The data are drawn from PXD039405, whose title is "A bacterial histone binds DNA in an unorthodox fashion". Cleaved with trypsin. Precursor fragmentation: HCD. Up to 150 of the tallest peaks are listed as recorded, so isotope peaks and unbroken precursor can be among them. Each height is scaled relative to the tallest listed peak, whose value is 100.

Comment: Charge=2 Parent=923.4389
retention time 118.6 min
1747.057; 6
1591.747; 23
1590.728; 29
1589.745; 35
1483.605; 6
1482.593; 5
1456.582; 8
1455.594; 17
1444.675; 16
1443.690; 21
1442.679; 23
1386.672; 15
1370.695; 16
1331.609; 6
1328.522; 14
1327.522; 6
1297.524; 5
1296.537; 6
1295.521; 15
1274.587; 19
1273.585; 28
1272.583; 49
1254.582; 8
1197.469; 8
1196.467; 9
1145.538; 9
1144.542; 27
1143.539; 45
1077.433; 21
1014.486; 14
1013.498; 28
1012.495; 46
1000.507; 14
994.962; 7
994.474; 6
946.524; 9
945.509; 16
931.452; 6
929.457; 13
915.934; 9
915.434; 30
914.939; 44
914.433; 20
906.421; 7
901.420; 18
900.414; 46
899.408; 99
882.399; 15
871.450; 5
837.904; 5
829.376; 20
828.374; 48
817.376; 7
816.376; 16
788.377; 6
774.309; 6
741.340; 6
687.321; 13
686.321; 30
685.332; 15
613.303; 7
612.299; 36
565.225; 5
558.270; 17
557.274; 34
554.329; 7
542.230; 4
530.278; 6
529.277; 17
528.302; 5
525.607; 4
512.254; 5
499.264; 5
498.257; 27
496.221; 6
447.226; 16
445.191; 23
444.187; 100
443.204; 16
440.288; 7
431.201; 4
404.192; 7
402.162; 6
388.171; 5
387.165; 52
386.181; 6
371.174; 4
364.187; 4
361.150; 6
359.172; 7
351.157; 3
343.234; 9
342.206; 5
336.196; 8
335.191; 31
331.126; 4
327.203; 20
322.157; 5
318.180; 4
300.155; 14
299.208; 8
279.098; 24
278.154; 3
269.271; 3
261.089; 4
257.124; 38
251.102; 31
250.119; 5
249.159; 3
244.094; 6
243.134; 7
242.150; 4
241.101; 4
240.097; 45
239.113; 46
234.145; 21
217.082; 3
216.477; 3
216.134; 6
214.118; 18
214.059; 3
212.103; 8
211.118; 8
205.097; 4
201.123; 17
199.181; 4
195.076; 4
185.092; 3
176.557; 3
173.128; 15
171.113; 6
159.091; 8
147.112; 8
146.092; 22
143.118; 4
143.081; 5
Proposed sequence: QQFGLEMIASENYTSK
Confidence: 99%
Calculated monoisotopic mass: 1844.8615 Da; Intensity explained: 63%; Bonds covered: 13 of 15; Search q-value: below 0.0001; Species: Bdellovibrio bacteriovorus; Order not fixed by the main ion series: G4-L5
Peak assignments:
b(4)-NH3 444.187
y(8) 899.408
b(3)-NH3 387.165
y(11) 1272.583
y(7) 828.374
y(9) 1012.495
b(2)-H2O 239.113
y(8) isotope 900.414
y(10) 1143.539
b(2)-NH3 240.097
b(2) 257.124
y(5) 612.299
y(14) 1589.745
b(5)-NH3 557.274
y(3) 335.191
b(6)-NH3 686.321
y(11) isotope 1273.585
y(9) isotope 1013.498
y(10) isotope 1144.542
y(4) 498.257
y(13) 1442.679
b(4)-NH3 isotope 445.191
y(13) isotope 1443.690
y(2) 234.145
p-H2O++ 914.433
y(7) isotope 829.376
y(11) 2nd isotope 1274.587
y(8) 2nd isotope 901.420
b(7)-H2O 816.376
b(4)-H2O 443.204
int FGLE 447.226
b(6)-H2O 685.332
int GLE 300.155
b(8)-H2O 929.457
b(6)-NH3 isotope 687.321
y(10) 2nd isotope 1145.538
y(11)-H2O 1254.582
y(1) 147.112
y(3) isotope 336.196
y(5) isotope 613.303
b(3) 404.192
b(7)-H2O isotope 817.376
int LE 243.134
int EN 244.094
b(12)-NH3 1331.609
y(6) 741.340
b(3)-H2O 386.181
int ASEN 402.162
y(9)-H2O 994.474
y(2)-H2O 216.134
int GL 171.113
y(4) isotope 499.264
b(3)-NH3 isotope 388.171
int SEN 331.126
int EM 261.089
int FGL 318.180
b(2)-NH3 isotope 241.101
int GL-CO 143.118
int FG 205.097
int SE 217.082